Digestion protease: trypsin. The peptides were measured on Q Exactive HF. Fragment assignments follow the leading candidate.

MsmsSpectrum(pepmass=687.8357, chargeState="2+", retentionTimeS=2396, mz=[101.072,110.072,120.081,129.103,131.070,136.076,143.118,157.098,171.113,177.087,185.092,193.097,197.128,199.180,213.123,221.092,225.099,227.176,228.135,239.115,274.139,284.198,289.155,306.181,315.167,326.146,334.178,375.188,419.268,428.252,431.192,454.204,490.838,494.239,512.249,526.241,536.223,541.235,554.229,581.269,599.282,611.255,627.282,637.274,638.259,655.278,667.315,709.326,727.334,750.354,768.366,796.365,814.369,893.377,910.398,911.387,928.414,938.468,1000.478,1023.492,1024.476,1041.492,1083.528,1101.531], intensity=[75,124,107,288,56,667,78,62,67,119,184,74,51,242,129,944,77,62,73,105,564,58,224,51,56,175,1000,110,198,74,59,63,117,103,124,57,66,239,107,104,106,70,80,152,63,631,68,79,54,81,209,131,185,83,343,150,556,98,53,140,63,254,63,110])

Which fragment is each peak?
177.09: y2 +SA
274.14: y3 +P
375.19: y4 +T
512.25: y5 +H
599.28: y6 +S
727.33: y7 +Q
814.37: y8 +S
928.41: y9 +N
1041.49: y10 +I
221.09: b2 +YG
334.18: b3 +L
1000.48: b9
1101.53: b10 +T
494.24: y5-H2O
581.27: y6-H2O
709.33: y7-H2O
796.37: y8-H2O
910.40: y9-H2O
911.39: y9-NH3
1023.49: y10-H2O
1024.48: y10-NH3
1083.53: b10-H2O
193.10: a2
306.18: a3
143.12: GL-CO internal
157.10: PS-CO internal
171.11: GL internal
185.09: PS internal
199.18: LI-CO internal
225.10: SH internal
227.18: LI internal
228.14: IN internal
239.12: HT internal
284.20: GLI internal
315.17: INS internal
326.15: SHT internal
428.25: LINS internal
454.20: QSHT internal
101.07: immonium Q
110.07: immonium H
136.08: immonium Y

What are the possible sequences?
YGLINSQSHTPSA (confident, 99%)

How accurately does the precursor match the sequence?
Computed m/z 687.8360, giving -0.5 ppm error.

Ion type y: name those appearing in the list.
y2, y3, y4, y5, y6, y7, y8, y9 and y10.

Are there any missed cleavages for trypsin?
There are none.